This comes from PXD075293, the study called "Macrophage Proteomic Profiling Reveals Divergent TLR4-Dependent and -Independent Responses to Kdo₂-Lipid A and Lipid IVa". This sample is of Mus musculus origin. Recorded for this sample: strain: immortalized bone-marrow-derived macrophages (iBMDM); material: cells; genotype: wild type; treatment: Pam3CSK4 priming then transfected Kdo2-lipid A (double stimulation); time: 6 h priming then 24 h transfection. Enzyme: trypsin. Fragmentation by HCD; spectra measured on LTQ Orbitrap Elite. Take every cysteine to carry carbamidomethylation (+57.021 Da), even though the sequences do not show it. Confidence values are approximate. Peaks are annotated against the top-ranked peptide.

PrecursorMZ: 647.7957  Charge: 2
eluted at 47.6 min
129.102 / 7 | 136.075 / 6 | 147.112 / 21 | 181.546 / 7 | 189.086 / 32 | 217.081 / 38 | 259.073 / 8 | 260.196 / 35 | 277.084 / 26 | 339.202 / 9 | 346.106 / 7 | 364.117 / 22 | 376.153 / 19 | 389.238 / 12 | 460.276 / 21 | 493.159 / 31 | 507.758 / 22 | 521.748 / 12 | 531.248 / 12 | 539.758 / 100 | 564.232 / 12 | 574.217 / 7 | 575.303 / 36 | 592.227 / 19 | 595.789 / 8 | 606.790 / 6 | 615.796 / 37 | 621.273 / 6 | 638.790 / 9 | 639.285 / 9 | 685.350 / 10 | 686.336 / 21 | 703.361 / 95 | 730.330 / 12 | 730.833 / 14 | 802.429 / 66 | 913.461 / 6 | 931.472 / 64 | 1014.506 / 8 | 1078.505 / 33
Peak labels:
| m/z | ion |
|---|---|
| 147.112 | y1 |
| 260.196 | y2 |
| 389.238 | y3 |
| 460.276 | y4 |
| 575.303 | y5 |
| 703.361 | y6 |
| 802.429 | y7 |
| 931.472 | y8 |
| 1078.505 | y9 |
| 539.758 | y9(2+) |
| 217.081 | b2 |
| 364.117 | b3 |
| 493.159 | b4 |
| 592.227 | b5 |
| 129.102 | y1-18 |
| 685.350 | y6-18 |
| 686.336 | y6-17 |
| 913.461 | y8-18 |
| 1014.506 | y9-64 |
| 507.758 | y9-64(2+) |
| 531.248 | y9-17(2+) |
| 346.106 | b3-18 |
| 574.217 | b5-18 |
| 189.086 | a2 |
| 564.232 | a5 |
| 615.796 | parent-64(2+) |
| 638.790 | parent-18(2+) |
| 639.285 | parent-17(2+) |
| 259.073 | int(EM[Oxidation]-18) |
| 277.084 | int(EM[Oxidation]) |
| 376.153 | int(M[Oxidation]EV) |
Best candidate: SEM[Oxidation]EVQDAELK
P(correct): 0.99
Lower-ranked matches: none close
Molecular formula: C52H87N13O23S
Explained intensity: 91%
Organism: Mus musculus